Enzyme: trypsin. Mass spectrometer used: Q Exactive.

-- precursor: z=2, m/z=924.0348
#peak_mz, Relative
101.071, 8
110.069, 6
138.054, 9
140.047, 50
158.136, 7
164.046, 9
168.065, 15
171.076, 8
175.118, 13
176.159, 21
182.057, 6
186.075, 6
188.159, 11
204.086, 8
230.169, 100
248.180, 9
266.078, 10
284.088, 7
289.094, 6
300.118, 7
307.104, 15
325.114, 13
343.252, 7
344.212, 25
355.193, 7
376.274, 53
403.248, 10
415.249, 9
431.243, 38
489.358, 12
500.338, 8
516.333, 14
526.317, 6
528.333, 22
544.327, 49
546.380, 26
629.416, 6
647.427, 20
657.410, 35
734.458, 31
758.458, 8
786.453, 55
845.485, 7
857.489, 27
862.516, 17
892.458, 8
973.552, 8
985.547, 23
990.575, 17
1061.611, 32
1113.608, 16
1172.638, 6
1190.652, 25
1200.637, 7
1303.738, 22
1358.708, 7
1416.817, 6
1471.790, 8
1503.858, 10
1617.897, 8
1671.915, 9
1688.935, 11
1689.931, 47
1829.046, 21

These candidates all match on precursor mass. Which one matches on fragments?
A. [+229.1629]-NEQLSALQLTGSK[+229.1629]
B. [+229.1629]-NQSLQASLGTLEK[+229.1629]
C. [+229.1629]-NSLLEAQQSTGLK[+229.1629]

The answer is C, [+229.1629]-NSLLEAQQSTGLK[+229.1629]. Matched fragment ions of the b and y series: 8 for A, 4 for B and 23 for C.

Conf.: very strong, 99%
Assigned peaks: y1+ = 376.274, y2+ = 489.358, y3+ = 546.380, y4+ = 647.427, y5+ = 734.458, y6+ = 862.516, y7+ = 990.575, y8+ = 1061.611, y9+ = 1190.652, y10+ = 1303.738, y11+ = 1416.817, y12+ = 1503.858, b1+ = 344.212, b2+ = 431.243, b3+ = 544.327, b4+ = 657.410, b5+ = 786.453, b6+ = 857.489, b7+ = 985.547, b8+ = 1113.608, b9+ = 1200.637, b11+ = 1358.708, b12+ = 1471.790, y4-H2O+ = 629.416, y6-NH3+ = 845.485, y7-NH3+ = 973.552, y9-H2O+ = 1172.638, b3-H2O+ = 526.317, a2+ = 403.248, a3+ = 516.333, a5+ = 758.458, imm(Q) = 101.071, intact tag = 230.169